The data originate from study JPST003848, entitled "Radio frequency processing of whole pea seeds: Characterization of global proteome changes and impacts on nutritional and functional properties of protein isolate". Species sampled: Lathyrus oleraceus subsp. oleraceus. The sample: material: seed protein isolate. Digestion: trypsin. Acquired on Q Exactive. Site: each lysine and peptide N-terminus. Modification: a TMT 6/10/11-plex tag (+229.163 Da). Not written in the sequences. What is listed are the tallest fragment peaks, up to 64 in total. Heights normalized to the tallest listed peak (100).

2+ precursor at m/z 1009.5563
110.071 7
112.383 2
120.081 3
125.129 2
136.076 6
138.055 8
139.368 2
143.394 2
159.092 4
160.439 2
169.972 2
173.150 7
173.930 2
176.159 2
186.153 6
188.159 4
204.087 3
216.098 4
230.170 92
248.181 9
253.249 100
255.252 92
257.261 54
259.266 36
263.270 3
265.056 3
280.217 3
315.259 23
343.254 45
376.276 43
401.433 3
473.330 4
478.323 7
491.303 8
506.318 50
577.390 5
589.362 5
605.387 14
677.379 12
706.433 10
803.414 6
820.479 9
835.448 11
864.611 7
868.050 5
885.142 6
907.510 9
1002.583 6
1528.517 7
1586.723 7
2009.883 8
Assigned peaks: y(1) = 376.276, y(2) = 491.303, y(3) = 677.379, y(5) = 835.448, b(1) = 343.254, b(2) = 506.318, b(3) = 605.387, b(4) = 706.433, b(5) = 820.479, b(6) = 907.510, b(7)-H2O = 1002.583, a(1) = 315.259, a(2) = 478.323, a(3) = 577.390, immonium Y = 136.076, immonium W = 159.092, intact tag = 230.170
Matches:
- LYVTNSLYSAWDK (99%)
Modifications: only the fixed ones
Monoisotopic mass: 2017.0926 Da
Precursor mass error: +2.7 ppm
Intensity explained: 46%
Bonds covered: 10 of 12
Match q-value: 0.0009
Source protein: Selenium-binding protein 2 (KIW84_052951, A0A9D5AFY2)
Position in protein: 401-413